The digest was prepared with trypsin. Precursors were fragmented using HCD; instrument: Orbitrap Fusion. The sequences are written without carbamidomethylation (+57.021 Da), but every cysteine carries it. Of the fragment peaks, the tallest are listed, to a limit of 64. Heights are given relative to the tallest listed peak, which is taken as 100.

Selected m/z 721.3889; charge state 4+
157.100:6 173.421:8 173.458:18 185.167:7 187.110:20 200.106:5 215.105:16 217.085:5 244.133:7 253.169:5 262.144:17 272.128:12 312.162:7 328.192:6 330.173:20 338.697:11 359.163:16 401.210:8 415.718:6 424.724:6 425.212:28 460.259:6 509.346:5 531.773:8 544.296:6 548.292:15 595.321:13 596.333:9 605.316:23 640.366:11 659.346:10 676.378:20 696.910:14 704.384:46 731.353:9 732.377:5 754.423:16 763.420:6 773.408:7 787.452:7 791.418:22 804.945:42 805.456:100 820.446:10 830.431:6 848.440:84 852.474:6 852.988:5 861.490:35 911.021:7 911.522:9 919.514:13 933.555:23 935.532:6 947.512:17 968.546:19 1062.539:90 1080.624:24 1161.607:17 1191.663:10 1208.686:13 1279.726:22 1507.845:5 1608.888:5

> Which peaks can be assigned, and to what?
{"157.10": "int. GV", "187.11": "int. VS", "200.11": "int. AQ", "215.11": "int. VD", "217.09": "int. TD", "244.13": "y2-H2O", "253.17": "b2-NH3", "262.14": "y2", "272.13": "int. DGV", "312.16": "int. LTD-H2O", "328.19": "int. DVL", "330.17": "int. LTD", "359.16": "int. DGVS", "401.21": "int. TDLA", "415.72": "b8-H2O²⁺", "424.72": "b8²⁺", "425.21": "y3", "531.77": "b10²⁺", "548.29": "b4", "595.32": "y5", "596.33": "y10-NH3²⁺", "605.32": "b5", "640.37": "y11²⁺", "659.35": "int. PLGIYD", "696.91": "y12²⁺", "704.38": "b6", "754.42": "y13²⁺", "763.42": "b21³⁺", "773.41": "b7-H2O", "787.45": "y7-H2O", "791.42": "b7", "804.95": "y14²⁺", "805.46": "y7", "820.45": "a8", "830.43": "b8-H2O", "848.44": "b8", "861.49": "y15²⁺", "911.02": "y16²⁺", "911.52": "y16²⁺ iso1", "919.51": "a9", "933.56": "y8", "947.51": "b9", "968.55": "y17²⁺", "1062.54": "b10", "1080.62": "y9", "1161.61": "b11", "1191.66": "y10-NH3", "1208.69": "y10", "1279.73": "y11", "1507.85": "y13", "1608.89": "y14"}

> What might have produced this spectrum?
LRYDGVSGVDVLTDLAQFKPLGIYDK (very strong, 99%)

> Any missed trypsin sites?
1, on the C-terminal side of R2.

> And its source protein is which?
Outer membrane protein transport protein, Ompp1/FadL/TodX family (HMPREF0397_0080, D5RA45), residues 116 to 141.

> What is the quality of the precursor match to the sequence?
Compared with the calculated m/z (721.3879), the error amounts to +1.4 ppm.